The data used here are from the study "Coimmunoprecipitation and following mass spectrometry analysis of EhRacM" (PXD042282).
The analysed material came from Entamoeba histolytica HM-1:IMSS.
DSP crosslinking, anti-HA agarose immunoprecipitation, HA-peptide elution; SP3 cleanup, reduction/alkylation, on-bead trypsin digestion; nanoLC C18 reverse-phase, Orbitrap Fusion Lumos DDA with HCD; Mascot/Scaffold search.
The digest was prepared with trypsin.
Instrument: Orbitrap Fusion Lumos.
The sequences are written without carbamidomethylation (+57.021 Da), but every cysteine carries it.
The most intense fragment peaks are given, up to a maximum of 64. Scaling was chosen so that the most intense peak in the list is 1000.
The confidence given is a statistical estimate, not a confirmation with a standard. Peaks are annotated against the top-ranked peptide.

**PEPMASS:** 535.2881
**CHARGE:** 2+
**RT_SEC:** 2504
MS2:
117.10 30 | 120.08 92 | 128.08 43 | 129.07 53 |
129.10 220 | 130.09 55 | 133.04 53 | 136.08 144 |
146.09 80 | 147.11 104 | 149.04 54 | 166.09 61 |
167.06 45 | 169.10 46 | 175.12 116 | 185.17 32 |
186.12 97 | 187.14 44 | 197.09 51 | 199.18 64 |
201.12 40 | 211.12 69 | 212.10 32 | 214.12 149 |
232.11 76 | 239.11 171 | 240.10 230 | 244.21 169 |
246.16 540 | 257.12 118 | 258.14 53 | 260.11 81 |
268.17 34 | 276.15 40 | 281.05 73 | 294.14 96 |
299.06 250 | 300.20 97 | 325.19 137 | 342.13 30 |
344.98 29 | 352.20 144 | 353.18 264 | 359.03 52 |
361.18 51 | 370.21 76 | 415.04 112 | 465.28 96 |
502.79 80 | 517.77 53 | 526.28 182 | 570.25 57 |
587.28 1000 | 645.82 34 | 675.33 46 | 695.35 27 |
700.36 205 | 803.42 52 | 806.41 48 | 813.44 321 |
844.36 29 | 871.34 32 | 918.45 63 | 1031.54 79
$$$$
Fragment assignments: 175.12 -> y1, 246.16 -> y2, 361.18 -> y3, 587.28 -> y5, 294.14 -> y5^2, 700.36 -> y6, 813.44 -> y7, 257.12 -> b2, 370.21 -> b3, 570.25 -> y5-17, 239.11 -> b2-18, 240.10 -> b2-17, 352.20 -> b3-18, 353.18 -> b3-17, 465.28 -> b4-18, 806.41 -> b7-18, 526.28 -> prec-18^2, 342.13 -> internal-PED
Peptide: QQLIPEDAR
Conf.: very strong
Lower-ranked matches: none found
Elemental formula: C45H76N14O16; Monoisotopic mass: 1068.5564 Da; Bonds covered: 6 of 8; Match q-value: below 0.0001; From protein: Alcohol dehydrogenase, putative (EHI_088020, C4M6R1); Residues: 25-33; Organism: Entamoeba histolytica; Measured neutral mass: 1068.562 Da